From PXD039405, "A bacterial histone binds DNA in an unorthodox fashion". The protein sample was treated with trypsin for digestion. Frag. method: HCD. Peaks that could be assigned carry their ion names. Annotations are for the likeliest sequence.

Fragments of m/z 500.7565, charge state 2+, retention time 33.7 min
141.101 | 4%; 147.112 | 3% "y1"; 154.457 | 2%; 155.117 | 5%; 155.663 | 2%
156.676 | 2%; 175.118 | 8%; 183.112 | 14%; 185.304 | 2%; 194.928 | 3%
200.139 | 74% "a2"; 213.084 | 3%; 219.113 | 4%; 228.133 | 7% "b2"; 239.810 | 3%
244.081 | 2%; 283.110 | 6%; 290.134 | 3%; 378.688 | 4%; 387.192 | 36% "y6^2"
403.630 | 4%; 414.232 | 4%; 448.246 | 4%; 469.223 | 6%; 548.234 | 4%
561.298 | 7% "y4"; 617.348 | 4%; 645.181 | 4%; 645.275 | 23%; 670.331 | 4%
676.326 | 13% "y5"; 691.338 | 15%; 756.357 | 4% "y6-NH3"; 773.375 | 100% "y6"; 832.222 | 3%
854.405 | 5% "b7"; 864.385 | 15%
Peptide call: NLPDEERK
P(correct): 98%
PTMs: none | Error: -0.1 ppm | Share of listed intensity explained: 61% | Backbone bonds with an ion: 4 of 7